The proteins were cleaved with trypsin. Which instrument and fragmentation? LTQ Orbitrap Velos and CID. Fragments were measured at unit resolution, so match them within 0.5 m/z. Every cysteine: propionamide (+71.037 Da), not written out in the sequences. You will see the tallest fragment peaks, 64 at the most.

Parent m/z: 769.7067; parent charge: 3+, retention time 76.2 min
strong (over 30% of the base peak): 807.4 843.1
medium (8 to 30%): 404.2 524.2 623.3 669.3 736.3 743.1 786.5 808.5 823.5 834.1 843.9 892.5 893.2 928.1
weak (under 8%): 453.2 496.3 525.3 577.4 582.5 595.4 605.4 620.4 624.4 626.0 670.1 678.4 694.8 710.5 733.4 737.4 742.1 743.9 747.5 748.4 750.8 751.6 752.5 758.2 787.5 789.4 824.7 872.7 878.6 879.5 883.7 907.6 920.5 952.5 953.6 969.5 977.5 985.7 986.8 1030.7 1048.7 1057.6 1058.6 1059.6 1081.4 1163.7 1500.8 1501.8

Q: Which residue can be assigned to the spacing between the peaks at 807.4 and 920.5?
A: That is a gap of 113.1, so it matches leucine or isoleucine (L/I) (residue mass 113.1).

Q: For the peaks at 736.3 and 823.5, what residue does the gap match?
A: The difference is 87.2, which corresponds to serine (S), residue mass 87.0.

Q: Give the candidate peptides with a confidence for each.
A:
1. [-17.0265]-QLLDAVLSFSSDQLPEDM[+15.9949]ATK [99%]

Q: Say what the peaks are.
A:
404.2	y7^2
453.2	b4
524.2	b5
525.3	b5 13C
582.5	y10^2
605.4	b6-18
623.3	b6
624.4	b6 13C
626.0	y11^2
669.3	y12^2
710.5	y6
736.3	b7
737.4	b7 13C
743.1	y13^2
786.5	y14^2
789.4	y7-18
807.4	y7
808.5	y7 13C
823.5	b8
834.1	y15-18^2
843.1	y15^2
892.5	y16^2
920.5	y8
928.1	y17^2
952.5	b9-18
1057.6	b10
1058.6	b10 13C
1500.8	b14
1501.8	b14 13C

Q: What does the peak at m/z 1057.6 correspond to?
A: Ion: b10. m/z: 1057.6. Corresponds to the first 10 residues (QLLDAVLSFS), charge 1+.